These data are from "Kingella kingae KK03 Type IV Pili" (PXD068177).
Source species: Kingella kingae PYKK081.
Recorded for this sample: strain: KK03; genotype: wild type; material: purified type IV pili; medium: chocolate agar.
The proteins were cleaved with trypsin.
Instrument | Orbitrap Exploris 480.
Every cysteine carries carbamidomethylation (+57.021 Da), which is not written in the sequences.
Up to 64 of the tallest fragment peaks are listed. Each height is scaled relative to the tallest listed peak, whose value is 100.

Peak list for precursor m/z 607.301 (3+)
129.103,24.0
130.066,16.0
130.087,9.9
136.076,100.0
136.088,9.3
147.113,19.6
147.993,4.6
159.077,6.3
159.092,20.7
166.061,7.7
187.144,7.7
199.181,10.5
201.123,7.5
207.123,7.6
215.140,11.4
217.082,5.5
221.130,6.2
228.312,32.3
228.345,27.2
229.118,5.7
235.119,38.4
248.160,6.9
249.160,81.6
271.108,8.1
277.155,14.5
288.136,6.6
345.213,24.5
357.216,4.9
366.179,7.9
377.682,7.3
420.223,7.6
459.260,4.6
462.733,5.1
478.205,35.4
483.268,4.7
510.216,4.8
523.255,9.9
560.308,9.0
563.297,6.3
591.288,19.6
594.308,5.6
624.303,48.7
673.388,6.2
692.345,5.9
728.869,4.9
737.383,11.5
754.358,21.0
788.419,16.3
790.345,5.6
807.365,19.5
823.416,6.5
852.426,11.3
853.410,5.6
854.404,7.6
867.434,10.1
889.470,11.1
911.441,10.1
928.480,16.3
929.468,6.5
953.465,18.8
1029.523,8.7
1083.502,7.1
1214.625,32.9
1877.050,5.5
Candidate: YLPHNELTDLTM(ox)QTK
Confidence: high
Modifications: oxidation on M12 | Monoisotopic mass: 1818.8822 Da | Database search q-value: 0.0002 | Taxon: Kingella kingae | Precursor neutral mass: 1818.881 Da | Order taken from the database: Y1-L2, P3-E6, M12-Q13
Ion assignments:
147.113  y1
248.160  y2
523.255  y4
624.303  y5
737.383  y6
852.426  y7
953.465  y8
277.155  b2
754.358  b6
377.682  b6++
867.434  b7
1083.502  b9
129.103  y1-H2O
130.087  y1-NH3
459.260  y4-CH4SO
560.308  y5-CH4SO
673.388  y6-CH4SO
788.419  y7-CH4SO
889.470  y8-CH4SO
249.160  a2
478.205  int. PHNE
591.288  int. PHNEL
136.076  Imm-Y